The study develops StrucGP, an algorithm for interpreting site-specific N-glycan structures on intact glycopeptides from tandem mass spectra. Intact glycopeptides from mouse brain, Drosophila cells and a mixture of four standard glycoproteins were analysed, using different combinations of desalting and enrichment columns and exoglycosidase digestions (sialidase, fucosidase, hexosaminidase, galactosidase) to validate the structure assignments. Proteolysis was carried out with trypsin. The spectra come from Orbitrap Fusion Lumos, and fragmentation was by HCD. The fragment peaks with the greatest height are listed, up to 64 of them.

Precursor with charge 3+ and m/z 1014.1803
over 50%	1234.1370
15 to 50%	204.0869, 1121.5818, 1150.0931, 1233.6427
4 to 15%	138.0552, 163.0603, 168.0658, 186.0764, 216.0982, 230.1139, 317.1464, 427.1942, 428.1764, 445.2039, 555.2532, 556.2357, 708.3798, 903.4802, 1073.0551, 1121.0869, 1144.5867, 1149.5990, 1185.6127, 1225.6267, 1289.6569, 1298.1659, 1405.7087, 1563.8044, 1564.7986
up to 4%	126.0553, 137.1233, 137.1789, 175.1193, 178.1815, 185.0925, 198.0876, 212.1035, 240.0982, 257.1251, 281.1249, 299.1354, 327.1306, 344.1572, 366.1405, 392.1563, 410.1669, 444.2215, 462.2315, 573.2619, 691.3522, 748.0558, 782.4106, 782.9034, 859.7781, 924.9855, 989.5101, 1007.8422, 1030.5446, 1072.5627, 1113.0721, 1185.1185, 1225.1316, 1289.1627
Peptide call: QTSQQPAGPPAQQRPPPQ[Deamidated]GGPPQPGPGPQR at M+1
Certainty: 90%
Modifications: deamidation on Q18 | Elemental formula: C130H203N43O42 | Monoisotopic mass: 3038.5071 Da | Explained intensity: 63% | Bonds covered: 14 of 29 | Measured neutral mass: 3039.519 Da (M+1 peak)
Marked peaks:
ion	m/z
y_1	175.1193
internal SQ-H2O	198.0876
b_2-H2O	212.1035
internal SQ	216.0982
b_2	230.1139
internal QQ	257.1251
b_3-H2O	299.1354
b_3	317.1464
internal SQQ	344.1572
b_4-H2O	427.1942
b_4-NH3	428.1764
b_4	445.2039
b_5-H2O	555.2532
b_5-NH3	556.2357
b_5	573.2619
y_7-NH3	691.3522
y_7	708.3798
y_16^2+	782.9034
y_18^2+	924.9855
precursor-H2O^3+	1007.8422
y_10	1030.5446
y_21^2+	1073.0551
y_22-NH3^2+	1113.0721
y_22^2+	1121.5818
y_12	1144.5867
y_23^2+	1150.0931
y_24^2+	1185.6127
y_25-NH3^2+	1225.6267
y_25^2+	1234.1370
y_26-NH3^2+	1289.6569
y_26^2+	1298.1659
y_28^2+	1405.7087
y_16	1564.7986